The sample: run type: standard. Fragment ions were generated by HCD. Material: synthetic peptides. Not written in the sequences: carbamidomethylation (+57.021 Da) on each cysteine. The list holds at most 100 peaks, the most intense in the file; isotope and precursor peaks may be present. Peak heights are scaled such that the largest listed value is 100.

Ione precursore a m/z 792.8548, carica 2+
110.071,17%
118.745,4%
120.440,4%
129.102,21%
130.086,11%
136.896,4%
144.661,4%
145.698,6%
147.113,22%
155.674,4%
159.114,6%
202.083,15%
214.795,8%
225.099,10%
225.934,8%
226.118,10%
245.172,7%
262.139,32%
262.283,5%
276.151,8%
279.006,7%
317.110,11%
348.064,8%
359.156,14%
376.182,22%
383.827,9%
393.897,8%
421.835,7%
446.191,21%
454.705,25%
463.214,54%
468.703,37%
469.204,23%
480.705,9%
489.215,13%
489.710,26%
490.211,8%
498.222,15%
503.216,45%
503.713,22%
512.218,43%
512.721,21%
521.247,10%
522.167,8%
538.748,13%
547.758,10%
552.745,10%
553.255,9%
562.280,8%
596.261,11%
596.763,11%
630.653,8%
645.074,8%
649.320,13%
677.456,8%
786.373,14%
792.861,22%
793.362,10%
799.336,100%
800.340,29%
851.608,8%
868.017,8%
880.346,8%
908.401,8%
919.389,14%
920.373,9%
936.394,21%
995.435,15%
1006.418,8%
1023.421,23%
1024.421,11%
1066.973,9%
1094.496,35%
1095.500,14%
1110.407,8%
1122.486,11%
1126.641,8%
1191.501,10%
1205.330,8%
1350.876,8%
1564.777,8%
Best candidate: NSYRYDHSVSNDK
Match probability: 99%
PTMs: none | Chemical formula: C66H97N21O25 | Intensity explained: 66% | Cleavages seen: 9 of 12
Labelled peaks: 110.071 (immonium H); 129.102 (y1-H2O); 130.086 (y1-NH3); 147.113 (y1); 202.083 (b2); 225.099 (internal-HS); 262.139 (y2); 317.110 (internal-SND); 359.156 (y3-NH3); 376.182 (y3); 446.191 (y4-NH3); 463.214 (y4); 468.703 (b7^2); 469.204 (b7^2+i); 503.216 (b8-H2O^2); 503.713 (b8-H2O^2+i); 512.218 (b8^2); 512.721 (b8^2+i); 521.247 (b4); 552.745 (b9-H2O^2); 562.280 (y5); 596.261 (b10-H2O^2); 596.763 (b10-H2O^2+i); 649.320 (y6); 786.373 (y7); 799.336 (b6); 800.340 (b6+i); 908.401 (a7); 936.394 (b7); 995.435 (a8); 1023.421 (b8); 1024.421 (b8+i); 1094.496 (a9); 1095.500 (a9+i); 1122.486 (b9); 1191.501 (b10-H2O)